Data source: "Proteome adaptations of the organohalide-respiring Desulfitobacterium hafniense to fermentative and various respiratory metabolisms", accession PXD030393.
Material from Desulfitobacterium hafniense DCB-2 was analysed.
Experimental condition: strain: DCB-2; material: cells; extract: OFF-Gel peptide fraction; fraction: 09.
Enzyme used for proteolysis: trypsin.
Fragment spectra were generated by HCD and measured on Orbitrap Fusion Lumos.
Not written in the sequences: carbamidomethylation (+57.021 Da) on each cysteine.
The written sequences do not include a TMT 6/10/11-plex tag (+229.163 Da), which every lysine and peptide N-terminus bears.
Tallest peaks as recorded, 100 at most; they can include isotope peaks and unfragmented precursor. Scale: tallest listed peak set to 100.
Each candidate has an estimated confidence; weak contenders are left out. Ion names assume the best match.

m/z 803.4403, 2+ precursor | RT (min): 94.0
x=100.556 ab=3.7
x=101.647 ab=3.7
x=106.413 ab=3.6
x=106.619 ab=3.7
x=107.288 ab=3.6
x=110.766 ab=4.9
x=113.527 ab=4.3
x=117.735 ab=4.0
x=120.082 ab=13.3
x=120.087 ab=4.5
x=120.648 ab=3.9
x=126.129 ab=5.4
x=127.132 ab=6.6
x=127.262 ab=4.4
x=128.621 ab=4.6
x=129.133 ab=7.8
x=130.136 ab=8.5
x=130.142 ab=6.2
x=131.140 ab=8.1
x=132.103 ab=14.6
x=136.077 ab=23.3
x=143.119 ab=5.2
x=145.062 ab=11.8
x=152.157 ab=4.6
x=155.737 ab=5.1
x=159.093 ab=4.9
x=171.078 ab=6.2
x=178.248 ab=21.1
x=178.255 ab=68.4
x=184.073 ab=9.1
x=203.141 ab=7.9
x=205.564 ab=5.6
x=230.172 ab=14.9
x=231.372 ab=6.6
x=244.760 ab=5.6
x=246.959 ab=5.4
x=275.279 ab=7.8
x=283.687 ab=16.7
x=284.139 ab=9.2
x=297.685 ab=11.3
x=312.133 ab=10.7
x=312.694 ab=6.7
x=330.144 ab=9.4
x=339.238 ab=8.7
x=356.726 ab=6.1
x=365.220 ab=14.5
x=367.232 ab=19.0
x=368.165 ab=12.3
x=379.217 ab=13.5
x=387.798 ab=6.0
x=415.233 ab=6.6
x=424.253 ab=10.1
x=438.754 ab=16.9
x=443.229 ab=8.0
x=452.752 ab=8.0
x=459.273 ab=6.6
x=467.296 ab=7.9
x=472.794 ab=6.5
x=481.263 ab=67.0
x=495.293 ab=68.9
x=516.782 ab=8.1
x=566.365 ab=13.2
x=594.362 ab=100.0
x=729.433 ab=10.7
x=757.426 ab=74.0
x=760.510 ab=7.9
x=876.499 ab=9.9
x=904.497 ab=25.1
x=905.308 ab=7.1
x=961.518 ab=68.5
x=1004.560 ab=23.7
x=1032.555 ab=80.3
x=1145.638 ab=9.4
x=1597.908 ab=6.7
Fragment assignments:
594.362	b4
1032.555	b8
757.426	b5
495.293	b3
961.518	b7
481.263	b7++
904.497	b6
1004.560	a8
136.077	immonium Y
367.232	b1
230.172	tag ion
132.103	y1
120.082	immonium F
566.365	a4
368.165	int YFG
145.062	int GS
729.433	a5
424.253	b2
876.499	a6
1145.638	b9
339.238	a1
130.136	reporter
131.140	reporter
516.782	b8++
443.229	y6-H2O
203.141	y2
467.296	a3
129.133	reporter
127.132	reporter
130.142	reporter
126.129	reporter
Putative peptide: HGAVYFGAIGGSGAL, 99%
Chemical formula: C71[13C]4H113N18[15N]O20
Precursor error: +9.1 ppm
Share of listed intensity explained: 67%
Bond coverage: 11 of 14